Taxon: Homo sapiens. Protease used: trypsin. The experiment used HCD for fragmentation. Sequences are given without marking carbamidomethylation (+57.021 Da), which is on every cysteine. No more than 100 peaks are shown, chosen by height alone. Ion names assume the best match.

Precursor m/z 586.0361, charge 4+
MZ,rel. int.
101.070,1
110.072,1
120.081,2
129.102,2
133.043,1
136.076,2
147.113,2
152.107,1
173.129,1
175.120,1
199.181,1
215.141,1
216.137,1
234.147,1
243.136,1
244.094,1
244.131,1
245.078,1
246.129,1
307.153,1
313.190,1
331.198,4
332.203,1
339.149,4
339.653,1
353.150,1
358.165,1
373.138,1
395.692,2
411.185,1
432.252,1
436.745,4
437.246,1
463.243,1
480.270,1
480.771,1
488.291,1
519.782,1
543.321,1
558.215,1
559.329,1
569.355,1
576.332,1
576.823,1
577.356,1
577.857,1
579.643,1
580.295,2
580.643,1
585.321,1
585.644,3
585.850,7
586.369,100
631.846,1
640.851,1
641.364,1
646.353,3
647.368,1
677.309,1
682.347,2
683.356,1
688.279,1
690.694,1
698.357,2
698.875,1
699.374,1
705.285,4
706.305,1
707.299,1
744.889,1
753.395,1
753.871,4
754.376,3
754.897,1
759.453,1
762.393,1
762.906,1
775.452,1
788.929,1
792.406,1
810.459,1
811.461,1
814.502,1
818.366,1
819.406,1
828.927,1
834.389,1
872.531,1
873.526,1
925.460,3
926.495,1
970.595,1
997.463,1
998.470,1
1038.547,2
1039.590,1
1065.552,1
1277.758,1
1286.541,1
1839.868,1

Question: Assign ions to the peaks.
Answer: 147.113 y1 +K; 234.147 y2 +S; 331.198 y3 +P; 432.252 y4 +T; 682.347 y6 +SY; 925.460 y8 +DK; 463.243 y8²⁺; 1038.547 y9 +I; 519.782 y9²⁺; 576.332 y10²⁺ +I; 640.851 y11²⁺ +E; 698.357 y12²⁺ +D; 762.393 y13²⁺ +Q; 411.185 b3 +CLH; 558.215 b4 +M[Oxidation]; 705.285 b5 +F; 353.150 b5²⁺; 818.366 b6 +L; 129.102 y1-H2O; 216.137 y2-H2O; 313.190 y3-H2O; 631.846 y11-H2O²⁺; 753.395 y13-H2O²⁺; 753.871 y13-NH3²⁺; 754.376 b6-CH4SO; 1286.541 b10-NH3; 997.463 b16-NH3²⁺; 133.043 a1; 246.129 a2; 215.141 internal-EI-CO; 243.136 internal-EI; 244.094 internal-QD; 244.131 internal-DK; 245.078 internal-DE; 358.165 internal-DEI; 373.138 internal-QDE; 101.070 Imm-Q; 110.072 Imm-H; 120.081 Imm-F; 136.076 Imm-Y; 332.203 y3 M+1; 683.356 y6 M+1

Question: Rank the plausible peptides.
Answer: CLHM[Oxidation]FLQDEIIDKSYTPSK
Confidence: very strong
Other contenders: none close

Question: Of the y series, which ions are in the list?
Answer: y1, y2, y3, y4, y6, y8, y9, y10, y11, y12 and y13.